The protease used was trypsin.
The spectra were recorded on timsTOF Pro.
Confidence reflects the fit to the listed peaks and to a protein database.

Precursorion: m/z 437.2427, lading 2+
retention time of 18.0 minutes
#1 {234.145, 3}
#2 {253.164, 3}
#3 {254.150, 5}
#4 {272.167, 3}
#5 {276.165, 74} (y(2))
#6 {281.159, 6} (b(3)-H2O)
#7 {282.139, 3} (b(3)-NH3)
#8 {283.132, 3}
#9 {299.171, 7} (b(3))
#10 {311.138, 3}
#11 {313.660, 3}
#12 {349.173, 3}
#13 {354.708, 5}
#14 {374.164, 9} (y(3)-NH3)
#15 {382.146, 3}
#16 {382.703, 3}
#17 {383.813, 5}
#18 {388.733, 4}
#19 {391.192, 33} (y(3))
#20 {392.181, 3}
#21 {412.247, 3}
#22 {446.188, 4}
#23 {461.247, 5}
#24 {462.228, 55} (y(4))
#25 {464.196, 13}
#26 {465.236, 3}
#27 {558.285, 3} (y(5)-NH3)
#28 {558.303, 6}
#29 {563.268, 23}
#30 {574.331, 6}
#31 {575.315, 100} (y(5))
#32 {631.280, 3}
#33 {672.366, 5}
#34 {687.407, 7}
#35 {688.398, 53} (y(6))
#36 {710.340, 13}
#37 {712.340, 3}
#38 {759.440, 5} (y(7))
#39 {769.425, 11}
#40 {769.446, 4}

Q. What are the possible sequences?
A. NAILAN[+0.9840]TR - 0.99

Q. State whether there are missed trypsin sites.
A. No, none.

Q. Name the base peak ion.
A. You are looking at y(5) at m/z 575.315, which corresponds to the last 5 residues (LANTR), charge 1+.

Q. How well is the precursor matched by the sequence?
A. m/z (calc) = 437.2431; error = -0.8 ppm.